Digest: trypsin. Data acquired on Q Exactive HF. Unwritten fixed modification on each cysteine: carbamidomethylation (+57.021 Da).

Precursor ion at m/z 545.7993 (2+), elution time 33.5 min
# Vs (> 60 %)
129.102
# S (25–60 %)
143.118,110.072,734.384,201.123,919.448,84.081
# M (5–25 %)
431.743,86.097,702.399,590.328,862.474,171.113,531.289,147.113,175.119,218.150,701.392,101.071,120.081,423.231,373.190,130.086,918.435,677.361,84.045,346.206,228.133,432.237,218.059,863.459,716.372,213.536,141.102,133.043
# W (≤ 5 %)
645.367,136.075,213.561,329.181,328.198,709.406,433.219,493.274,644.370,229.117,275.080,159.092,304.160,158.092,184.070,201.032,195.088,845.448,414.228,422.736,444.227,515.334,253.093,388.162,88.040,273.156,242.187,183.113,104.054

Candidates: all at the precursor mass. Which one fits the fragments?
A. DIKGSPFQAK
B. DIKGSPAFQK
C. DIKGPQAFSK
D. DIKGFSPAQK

A fits best.

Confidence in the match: confident, 99%
Fragment ions:
84.045	imm(Q-NH3)
84.081	imm(K-NH3)
86.097	imm(L/I)
88.040	a1
101.071	imm(Q)
120.081	imm(F)
129.102	y1-H2O
130.086	y1-NH3
147.113	y1
201.123	a2
218.150	y2
229.117	b2
273.156	KGS internal
328.198	y3-H2O
329.181	y3-NH3
346.206	y3
373.190	b7 2+
414.228	b4
422.736	y8-H2O 2+
423.231	y8-NH3 2+
431.743	y8 2+
493.274	y4
590.328	y5
677.361	y6
716.372	y7-H2O
734.384	y7
845.448	y8-NH3
862.474	y8
Further peaks fit a co-eluting peptide: AVGCGIVQER/2 at m/z 544.78, with b2 171.113, y1 175.119, b3 228.133, y2 304.160, b4 388.162, y4 531.289, y5 644.370, y6 701.392